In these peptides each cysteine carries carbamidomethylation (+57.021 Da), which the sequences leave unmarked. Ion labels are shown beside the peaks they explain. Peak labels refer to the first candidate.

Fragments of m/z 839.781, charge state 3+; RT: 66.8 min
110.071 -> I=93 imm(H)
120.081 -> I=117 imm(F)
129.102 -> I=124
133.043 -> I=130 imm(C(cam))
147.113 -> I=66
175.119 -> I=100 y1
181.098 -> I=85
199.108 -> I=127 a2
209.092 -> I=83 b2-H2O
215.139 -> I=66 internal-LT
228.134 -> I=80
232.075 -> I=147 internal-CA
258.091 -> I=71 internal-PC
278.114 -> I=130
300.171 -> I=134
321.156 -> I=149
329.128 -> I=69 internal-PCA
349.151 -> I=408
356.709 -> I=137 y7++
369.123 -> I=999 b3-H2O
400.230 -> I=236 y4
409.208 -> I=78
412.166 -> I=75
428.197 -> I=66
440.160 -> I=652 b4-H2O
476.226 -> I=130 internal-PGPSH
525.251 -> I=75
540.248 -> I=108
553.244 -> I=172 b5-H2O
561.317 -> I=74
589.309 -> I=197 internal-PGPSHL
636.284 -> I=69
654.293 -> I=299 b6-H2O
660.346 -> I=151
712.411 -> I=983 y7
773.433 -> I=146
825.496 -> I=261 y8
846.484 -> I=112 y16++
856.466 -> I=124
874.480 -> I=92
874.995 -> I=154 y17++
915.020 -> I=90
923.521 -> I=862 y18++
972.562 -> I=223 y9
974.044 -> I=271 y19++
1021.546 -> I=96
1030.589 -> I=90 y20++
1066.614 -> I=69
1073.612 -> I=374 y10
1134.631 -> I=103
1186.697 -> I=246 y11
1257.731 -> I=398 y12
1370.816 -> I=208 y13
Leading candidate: EPCALTPGPSHLALTFLPSKPGAR
Probability: 99%
Modified residues: only the fixed ones | Chemical formula: C113H181N31O32S | Calculated monoisotopic mass: 2516.3210 Da | Share of listed intensity explained: 76% | Source protein: NAC-alpha domain-containing protein 1 (NACAD, O15069) | Residues: 41-64 | Protein's organism: Homo sapiens | Measured neutral mass: 2516.321 Da

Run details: Sample organism: Homo sapiens. Conditions of this sample: clinical group: histologically normal; time: adult; material: frontal cortex; extract: basic reversed-phase peptide fractionation; method: basic reversed-phase fractionation, LTQ Orbitrap Elite; fraction: 03. Digestion protease: trypsin. The experiment used HCD for fragmentation.